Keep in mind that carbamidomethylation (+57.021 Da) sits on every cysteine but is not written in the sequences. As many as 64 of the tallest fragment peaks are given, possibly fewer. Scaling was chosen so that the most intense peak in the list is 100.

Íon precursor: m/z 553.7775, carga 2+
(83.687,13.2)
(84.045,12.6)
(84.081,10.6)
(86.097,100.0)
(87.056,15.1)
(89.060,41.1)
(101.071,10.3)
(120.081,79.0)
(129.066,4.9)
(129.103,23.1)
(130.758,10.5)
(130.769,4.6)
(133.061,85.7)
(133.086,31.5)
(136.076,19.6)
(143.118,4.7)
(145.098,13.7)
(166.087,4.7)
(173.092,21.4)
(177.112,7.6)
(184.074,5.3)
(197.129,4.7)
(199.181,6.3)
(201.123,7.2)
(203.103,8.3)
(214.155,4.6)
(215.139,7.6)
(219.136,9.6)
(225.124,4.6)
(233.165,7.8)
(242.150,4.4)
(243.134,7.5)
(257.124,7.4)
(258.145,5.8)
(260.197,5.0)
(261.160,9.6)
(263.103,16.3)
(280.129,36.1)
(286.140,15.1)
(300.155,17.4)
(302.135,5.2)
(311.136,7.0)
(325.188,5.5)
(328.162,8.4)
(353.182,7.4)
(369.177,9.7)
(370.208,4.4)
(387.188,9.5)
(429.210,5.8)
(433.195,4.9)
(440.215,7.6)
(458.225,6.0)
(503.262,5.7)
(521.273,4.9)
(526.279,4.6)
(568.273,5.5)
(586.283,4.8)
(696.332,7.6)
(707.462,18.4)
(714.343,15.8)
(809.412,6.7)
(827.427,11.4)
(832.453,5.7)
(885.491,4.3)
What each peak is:
y1 133.061
y2 280.129
y4 521.273
b3 286.140
b4 387.188
b5 458.225
b6 586.283
b7 714.343
b8 827.427
y2-NH3 263.103
y4-H2O 503.262
b4-H2O 369.177
b5-H2O 440.215
b6-H2O 568.273
b7-H2O 696.332
b8-H2O 809.412
a3 258.145
internal-TA-CO 145.098
internal-TA 173.092
internal-LT-H2O 197.129
internal-QL-CO 214.155
internal-LT 215.139
internal-LF-CO 233.165
internal-QL 242.150
internal-QQ 257.124
internal-LF 261.160
internal-AQQ 328.162
internal-QQL 370.208
internal-TAQQ 429.210
immonium Q-NH3 84.045
immonium L/I 86.097
immonium N 87.056
immonium Q 101.071
immonium F 120.081
Shortlist:
  DGLTAQQLFN (confident)
Modified residues: none
Chemical formula: C48H75N13O17
Calculated monoisotopic mass: 1105.5404 Da
Explained intensity: 65%
Protein match: Inosine-5'-monophosphate dehydrogenase 2 (IMPDH2, P12268)
Taxon: Homo sapiens
Precursor neutral mass: 1105.540 Da

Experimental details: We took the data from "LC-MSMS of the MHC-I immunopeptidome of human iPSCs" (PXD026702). The sample derives from Homo sapiens. Which protease was used? None; the peptides were measured undigested. Instrument of acquisition: Q Exactive HF.